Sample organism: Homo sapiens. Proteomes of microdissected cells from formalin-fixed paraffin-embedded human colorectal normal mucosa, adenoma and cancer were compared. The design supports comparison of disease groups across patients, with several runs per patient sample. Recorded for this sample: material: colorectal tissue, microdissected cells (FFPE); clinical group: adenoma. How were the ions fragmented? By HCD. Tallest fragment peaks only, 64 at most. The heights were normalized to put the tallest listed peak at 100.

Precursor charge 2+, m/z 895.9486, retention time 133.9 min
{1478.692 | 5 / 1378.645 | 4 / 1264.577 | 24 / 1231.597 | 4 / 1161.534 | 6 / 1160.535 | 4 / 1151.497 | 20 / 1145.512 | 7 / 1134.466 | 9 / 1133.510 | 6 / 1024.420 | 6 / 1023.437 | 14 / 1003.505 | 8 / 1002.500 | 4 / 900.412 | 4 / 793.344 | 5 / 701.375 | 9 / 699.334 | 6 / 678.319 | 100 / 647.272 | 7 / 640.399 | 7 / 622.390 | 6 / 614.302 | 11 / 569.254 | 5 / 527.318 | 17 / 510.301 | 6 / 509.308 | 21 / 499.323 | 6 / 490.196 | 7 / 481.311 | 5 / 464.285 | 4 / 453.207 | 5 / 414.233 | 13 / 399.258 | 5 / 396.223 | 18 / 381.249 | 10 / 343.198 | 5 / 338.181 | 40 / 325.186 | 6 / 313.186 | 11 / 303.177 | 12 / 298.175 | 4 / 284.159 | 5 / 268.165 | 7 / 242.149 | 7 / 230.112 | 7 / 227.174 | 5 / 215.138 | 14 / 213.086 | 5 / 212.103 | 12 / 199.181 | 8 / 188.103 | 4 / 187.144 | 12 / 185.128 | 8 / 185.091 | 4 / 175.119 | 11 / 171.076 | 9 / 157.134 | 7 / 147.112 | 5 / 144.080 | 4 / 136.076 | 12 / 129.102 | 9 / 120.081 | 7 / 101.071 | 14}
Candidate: ALQTLIQETDPGADYR 99%
Molecular formula: C77H123N21O28; Matched intensity: 70%; Protein: Golgi apparatus protein 1 (GLG1, Q92896); Protein's organism: Homo sapiens; Observed mass: 1789.883 Da; Order not shown by the fragments: A1-L2, E8-T9, P11-A13
Interpreted peaks:
{1478.692 | 5 <?> / 1378.645 | 4 <?> / 1264.577 | 24 <y11+> / 1231.597 | 4 <?> / 1161.534 | 6 <?> / 1160.535 | 4 <?> / 1151.497 | 20 <y10+> / 1145.512 | 7 <?> / 1134.466 | 9 <y10-NH3+> / 1133.510 | 6 <?> / 1024.420 | 6 <?> / 1023.437 | 14 <y9+> / 1003.505 | 8 <?> / 1002.500 | 4 <?> / 900.412 | 4 <?> / 793.344 | 5 <y7+> / 701.375 | 9 <?> / 699.334 | 6 <?> / 678.319 | 100 <y6+> / 647.272 | 7 <?> / 640.399 | 7 <b6+> / 622.390 | 6 <b6-H2O+> / 614.302 | 11 <?> / 569.254 | 5 <?> / 527.318 | 17 <b5+> / 510.301 | 6 <?> / 509.308 | 21 <b5-H2O+> / 499.323 | 6 <a5+> / 490.196 | 7 <?> / 481.311 | 5 <?> / 464.285 | 4 <?> / 453.207 | 5 <y3+> / 414.233 | 13 <b4+> / 399.258 | 5 <?> / 396.223 | 18 <b4-H2O+> / 381.249 | 10 <?> / 343.198 | 5 <LQT internal> / 338.181 | 40 <y2+> / 325.186 | 6 <LQT-H2O internal> / 313.186 | 11 <b3+> / 303.177 | 12 <?> / 298.175 | 4 <?> / 284.159 | 5 <?> / 268.165 | 7 <?> / 242.149 | 7 <LQ internal> / 230.112 | 7 <QT internal> / 227.174 | 5 <LI internal> / 215.138 | 14 <TL internal> / 213.086 | 5 <DP internal> / 212.103 | 12 <QT-H2O internal> / 199.181 | 8 <LI-CO internal> / 188.103 | 4 <?> / 187.144 | 12 <TL-CO internal> / 185.128 | 8 <b2+> / 185.091 | 4 <DP-CO internal> / 175.119 | 11 <y1+> / 171.076 | 9 <?> / 157.134 | 7 <a2+> / 147.112 | 5 <?> / 144.080 | 4 <?> / 136.076 | 12 <imm Y> / 129.102 | 9 <?> / 120.081 | 7 <?> / 101.071 | 14 <imm Q>}